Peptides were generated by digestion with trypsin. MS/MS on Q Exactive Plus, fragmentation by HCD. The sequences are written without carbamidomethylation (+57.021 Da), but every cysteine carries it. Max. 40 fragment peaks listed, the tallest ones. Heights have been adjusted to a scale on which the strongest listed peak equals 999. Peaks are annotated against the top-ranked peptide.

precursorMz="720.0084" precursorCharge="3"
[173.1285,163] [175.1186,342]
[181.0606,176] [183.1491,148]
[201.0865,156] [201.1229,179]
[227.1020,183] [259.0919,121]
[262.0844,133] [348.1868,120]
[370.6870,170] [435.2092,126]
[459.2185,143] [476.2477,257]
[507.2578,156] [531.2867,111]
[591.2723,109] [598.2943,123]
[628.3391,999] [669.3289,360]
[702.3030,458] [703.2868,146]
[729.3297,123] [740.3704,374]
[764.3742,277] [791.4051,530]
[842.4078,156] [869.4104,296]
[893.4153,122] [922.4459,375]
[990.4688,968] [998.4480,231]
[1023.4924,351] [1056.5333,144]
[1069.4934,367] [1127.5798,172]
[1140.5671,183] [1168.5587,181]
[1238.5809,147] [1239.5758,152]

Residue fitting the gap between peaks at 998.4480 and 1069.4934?
The match is alanine (A): gap 71.0454, residue mass 71.0371.

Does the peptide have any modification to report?
No modification to report.

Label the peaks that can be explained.
y8 (990.4688) | b8 (740.3704) | b11 (1069.4934) | b7 (669.3289) | b9 (869.4104) | y6 (764.3742) | b10 (998.4480) | a12 (1140.5671) | b12 (1168.5587) | b8 2+ (370.6870) | y4 (507.2578) | b9 2+ (435.2092) | b6 (598.2943) | y7 (893.4153)

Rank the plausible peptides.
#1 DRASPAAAEEAVPEWASCLK | highly likely, 90%

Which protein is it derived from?
Synaptopodin (Synpo, Q8CC35), residues 669 to 688.

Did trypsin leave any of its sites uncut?
n = 1; after R2.

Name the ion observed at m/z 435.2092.
For m/z 435.2092, the assignment is b9 2+: the first 9 residues (DRASPAAAE), charge 2+.

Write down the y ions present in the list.
y4, y6, y7 and y8.